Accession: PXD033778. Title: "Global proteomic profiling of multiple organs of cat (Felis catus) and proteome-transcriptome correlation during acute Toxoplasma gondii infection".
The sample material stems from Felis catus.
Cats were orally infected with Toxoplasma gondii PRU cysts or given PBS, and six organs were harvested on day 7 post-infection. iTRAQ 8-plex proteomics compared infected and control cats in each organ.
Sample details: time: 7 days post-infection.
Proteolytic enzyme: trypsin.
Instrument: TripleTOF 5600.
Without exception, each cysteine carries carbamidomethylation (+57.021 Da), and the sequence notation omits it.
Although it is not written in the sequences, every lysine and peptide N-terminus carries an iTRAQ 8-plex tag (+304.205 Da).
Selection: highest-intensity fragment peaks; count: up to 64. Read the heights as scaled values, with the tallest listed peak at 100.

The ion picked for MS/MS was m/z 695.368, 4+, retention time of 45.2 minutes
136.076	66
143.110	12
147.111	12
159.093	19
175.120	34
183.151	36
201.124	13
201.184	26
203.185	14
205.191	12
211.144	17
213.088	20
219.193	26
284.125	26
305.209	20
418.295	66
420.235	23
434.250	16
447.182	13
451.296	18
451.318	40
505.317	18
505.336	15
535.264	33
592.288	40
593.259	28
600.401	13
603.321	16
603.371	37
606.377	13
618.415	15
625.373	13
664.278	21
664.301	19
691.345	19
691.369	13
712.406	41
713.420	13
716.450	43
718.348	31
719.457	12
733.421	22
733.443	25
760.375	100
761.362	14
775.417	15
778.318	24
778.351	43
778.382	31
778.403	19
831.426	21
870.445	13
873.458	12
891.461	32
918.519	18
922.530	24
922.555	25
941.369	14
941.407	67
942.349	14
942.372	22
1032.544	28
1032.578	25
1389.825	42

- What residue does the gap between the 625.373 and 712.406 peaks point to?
  Difference 87.033, in line with serine (S) (residue mass 87.032).

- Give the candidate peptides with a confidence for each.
  1. DDGVSIPGEYTSFLAPISSSK (confidence 99%)

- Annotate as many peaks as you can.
  imm. Y = 136.08; intact tag = 305.21; b(1) = 420.24; internal-PGEY = 447.18; y(1) = 451.32; b(2) = 535.26; b(3) = 592.29; y(3) = 625.37; b(4) = 691.35; y(4) = 712.41; b(5)-H2O = 760.38; b(5) = 778.38; b(6)-H2O = 873.46; b(6) = 891.46; y(6) = 922.56

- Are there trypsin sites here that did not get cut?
  None.